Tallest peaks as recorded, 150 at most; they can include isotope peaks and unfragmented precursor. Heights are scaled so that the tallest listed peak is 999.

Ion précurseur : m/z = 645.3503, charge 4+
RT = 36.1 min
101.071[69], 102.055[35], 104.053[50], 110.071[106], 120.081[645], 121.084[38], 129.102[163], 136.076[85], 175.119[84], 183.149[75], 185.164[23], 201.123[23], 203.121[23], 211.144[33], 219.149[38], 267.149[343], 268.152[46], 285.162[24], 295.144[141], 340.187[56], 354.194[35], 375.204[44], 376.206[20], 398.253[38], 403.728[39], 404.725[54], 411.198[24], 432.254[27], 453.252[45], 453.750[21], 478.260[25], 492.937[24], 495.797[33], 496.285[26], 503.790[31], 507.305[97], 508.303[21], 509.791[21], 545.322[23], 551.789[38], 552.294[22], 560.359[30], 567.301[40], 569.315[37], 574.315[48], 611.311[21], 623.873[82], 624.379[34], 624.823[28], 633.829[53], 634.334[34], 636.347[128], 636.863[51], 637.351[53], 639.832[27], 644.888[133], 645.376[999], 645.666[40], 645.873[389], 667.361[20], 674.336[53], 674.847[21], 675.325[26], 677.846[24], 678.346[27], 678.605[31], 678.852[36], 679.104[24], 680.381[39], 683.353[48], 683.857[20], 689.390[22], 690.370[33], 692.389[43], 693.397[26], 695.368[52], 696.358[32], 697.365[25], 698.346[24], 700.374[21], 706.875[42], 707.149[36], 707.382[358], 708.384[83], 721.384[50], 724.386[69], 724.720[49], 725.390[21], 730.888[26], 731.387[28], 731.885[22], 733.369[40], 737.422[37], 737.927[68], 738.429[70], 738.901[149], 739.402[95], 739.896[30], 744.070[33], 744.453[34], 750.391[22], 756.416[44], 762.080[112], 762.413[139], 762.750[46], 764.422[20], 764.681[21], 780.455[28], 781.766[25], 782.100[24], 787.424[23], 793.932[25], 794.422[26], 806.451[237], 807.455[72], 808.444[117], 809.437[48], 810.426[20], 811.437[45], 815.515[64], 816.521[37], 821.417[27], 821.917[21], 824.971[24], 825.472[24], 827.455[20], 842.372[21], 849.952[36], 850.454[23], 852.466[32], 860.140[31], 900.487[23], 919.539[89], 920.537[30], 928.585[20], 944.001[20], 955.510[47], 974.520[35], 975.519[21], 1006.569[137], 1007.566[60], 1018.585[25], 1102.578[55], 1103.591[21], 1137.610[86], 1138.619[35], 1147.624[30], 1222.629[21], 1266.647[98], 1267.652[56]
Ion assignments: 175.12 y1+ | 507.31 y4+ | 636.35 y5+ | 707.38 y6+ | 354.19 y6++ | 806.45 y7+ | 403.73 y7++ | 919.54 y8+ | 1006.57 y9+ | 503.79 y9++ | 1137.61 y10+ | 569.32 y10++ | 1266.65 y11+ | 633.83 y11++ | 690.37 y12++ | 738.90 y13++ | 492.94 y13+++ | 944.00 y17++ | 724.39 y19+++ | 762.08 y20+++ | 295.14 b2+ | 692.39 b5+ | 974.52 b8+ | 1102.58 b9+ | 551.79 b9++ | 721.38 b12++ | 624.82 y11-H2O++ | 793.93 y14-H2O++ | 794.42 y14-NH3++ | 821.42 b14-H2O++ | 267.15 a2+ | 183.15 int(PI-CO) | 201.12 int(SL) | 211.14 int(PI) | 340.19 int(PIE) | 398.25 int(LQR) | 411.20 int(PGQQ) | 545.32 int(FLQR) | 101.07 Imm-Q | 102.06 Imm-E | 104.05 Imm-M | 120.08 Imm-F | 121.08 Imm-F M+1 | 268.15 a2+ M+1 | 552.29 b9++ M+1 | 634.33 y11++ M+1 | 637.35 y5+ M+1 | 693.40 b5+ M+1 | 708.38 y6+ M+1 | 724.72 y19+++ M+1 | 739.40 y13++ M+1 | 762.41 y20+++ M+1 | 762.75 y20+++ M+2 | 807.46 y7+ M+1 | 821.92 b14-H2O++ M+1 | 920.54 y8+ M+1 | 975.52 b8+ M+1 | 1007.57 y9+ M+1 | 1103.59 b9+ M+1 | 1138.62 y10+ M+1 | 1267.65 y11+ M+1
Proposed peptide: FFLQRPGQQPIEMSLVAEGFKR
Match probability: 0.90
Modified residues: none | Formula: C118H184N32O31S | Calculated mass: 2577.3526 Da | Mass error: +7.6 ppm | Share of listed intensity explained: 51% | Backbone bonds with an ion: 15 of 21 | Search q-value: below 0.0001 | Source protein: Putative ATP-binding protein (Amuc_0350, B2UMY3) | Organism: Akkermansia muciniphila | Neutral mass: 2577.372 Da | Stretches of unproven order: Q4-R5, P6-Q8, G19-K21

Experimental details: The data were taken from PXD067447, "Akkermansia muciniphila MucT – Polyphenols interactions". Taxonomy: Akkermansia muciniphila ATCC BAA-835. Sample details: strain: MucT (ATCC BAA-835); material: cells; medium: basal medium; treatment: vehicle control; time: 21 h. The protein sample was treated with trypsin for digestion. Fragment spectra were generated by HCD and measured on Orbitrap Exploris 480.